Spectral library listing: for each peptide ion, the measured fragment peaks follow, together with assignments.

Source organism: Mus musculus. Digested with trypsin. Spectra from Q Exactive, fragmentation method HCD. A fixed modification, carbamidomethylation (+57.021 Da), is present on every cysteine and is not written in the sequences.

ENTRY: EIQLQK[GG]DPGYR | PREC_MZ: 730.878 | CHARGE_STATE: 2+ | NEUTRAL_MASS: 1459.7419
# m/z,Intensity,assignment
1218.622,7,y(9)
1202.589,2,
1092.553,2,
1090.564,20,y(8)
977.480,19,y(7)
959.469,2,y(7)-H2O
849.423,15,y(6)
710.357,2,
709.364,2,
607.285,10,y(5)
601.803,6,
601.311,7,
600.810,5,y(9)-H2O^2+
492.257,100,y(4)
486.226,1,
484.280,6,b(4)
475.226,2,y(4)-NH3
371.193,17,b(3)
370.207,2,internal QLQ
358.169,2,internal K[GG]D
353.181,27,b(3)-H2O
325.189,1,
260.160,1,
243.135,6,b(2)
242.149,8,internal IQ
231.472,1,
225.123,11,b(2)-H2O
215.139,21,a(2)
214.155,5,internal IQ-CO
197.128,13,
175.119,7,y(1)
147.076,1,
136.076,2,imm Y
129.066,4,
120.081,2,
101.071,20,imm Q
Match confidence: 99%